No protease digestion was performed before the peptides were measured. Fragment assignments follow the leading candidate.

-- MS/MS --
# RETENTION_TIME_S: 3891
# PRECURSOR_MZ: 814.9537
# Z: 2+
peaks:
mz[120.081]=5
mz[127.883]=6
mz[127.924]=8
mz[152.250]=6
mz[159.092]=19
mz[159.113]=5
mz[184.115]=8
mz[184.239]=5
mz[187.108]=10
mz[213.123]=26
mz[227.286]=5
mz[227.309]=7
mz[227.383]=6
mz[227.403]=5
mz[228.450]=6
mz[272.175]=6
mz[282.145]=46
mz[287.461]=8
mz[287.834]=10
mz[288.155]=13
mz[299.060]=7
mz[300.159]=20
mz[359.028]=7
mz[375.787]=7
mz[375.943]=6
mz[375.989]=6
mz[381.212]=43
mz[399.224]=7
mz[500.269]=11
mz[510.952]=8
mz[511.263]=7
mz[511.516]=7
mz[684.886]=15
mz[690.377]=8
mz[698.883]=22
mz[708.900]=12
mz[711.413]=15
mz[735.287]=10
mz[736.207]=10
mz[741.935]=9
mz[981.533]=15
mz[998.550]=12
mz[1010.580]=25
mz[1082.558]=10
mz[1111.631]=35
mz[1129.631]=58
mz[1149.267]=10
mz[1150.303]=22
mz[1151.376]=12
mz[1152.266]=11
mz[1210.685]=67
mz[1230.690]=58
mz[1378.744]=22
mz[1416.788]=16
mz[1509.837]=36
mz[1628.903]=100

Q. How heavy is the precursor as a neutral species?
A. By the relation M = (m/z − 1.00728) × 2, M is 1627.893 Da.

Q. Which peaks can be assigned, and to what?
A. 1129.631 [y9], 1230.690 [y10 +T], 1416.788 [y12 +SV], 708.900 [y12(2+)], 213.123 [b2 +(+42.01)-AV], 300.159 [b3 +S], 399.224 [b4 +V], 500.269 [b5 +T], 981.533 [b9], 1210.685 [b11 +TK], 698.883 [b12(2+) +W], 1509.837 [b13 +L], 1111.631 [y9-H2O], 282.145 [b3-H2O], 381.212 [b4-H2O], 1378.744 [b12-H2O], 690.377 [b12-NH3(2+)], 1628.903 [p], 159.113 [internal-VS-CO], 187.108 [internal-VS], 288.155 [internal-SVT], 711.413 [internal-PIRDTK], 159.092 [imm W]

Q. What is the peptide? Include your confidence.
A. (+42.01)-AVSVTPIRDTKWLT [secure, 99%]

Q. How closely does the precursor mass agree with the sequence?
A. The calculated m/z is 814.9540, so the error is -0.3 ppm.

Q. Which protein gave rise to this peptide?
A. Muscleblind-like protein 1 (MBNL1, Q9NR56), residues 2 to 15.